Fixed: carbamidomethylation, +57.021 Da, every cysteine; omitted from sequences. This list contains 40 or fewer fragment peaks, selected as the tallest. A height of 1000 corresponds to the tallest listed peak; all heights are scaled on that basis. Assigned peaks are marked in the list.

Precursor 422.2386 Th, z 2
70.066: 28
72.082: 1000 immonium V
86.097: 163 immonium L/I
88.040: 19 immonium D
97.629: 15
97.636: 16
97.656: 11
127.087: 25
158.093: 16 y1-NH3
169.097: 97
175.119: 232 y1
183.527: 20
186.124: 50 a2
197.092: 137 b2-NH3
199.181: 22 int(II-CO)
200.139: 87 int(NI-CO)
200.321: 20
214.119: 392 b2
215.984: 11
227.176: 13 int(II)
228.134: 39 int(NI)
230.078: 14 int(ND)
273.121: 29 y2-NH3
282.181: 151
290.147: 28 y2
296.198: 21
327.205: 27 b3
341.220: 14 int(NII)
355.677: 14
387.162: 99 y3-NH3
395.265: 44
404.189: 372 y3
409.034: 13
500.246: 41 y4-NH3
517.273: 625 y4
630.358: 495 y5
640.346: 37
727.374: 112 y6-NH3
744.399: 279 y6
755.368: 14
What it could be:
#1 VNIINDR (confidence 99%)
Modifications: none
Cleavages seen: 6 of 6
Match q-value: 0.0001
Neutral mass: 842.463 Da
Stretches of unproven order: none

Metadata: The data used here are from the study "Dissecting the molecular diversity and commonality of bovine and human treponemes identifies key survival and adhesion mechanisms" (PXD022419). Recorded for this sample: organism: Treponema phagedenis; material: cell pellet. Enzyme: trypsin. Run on Q Exactive.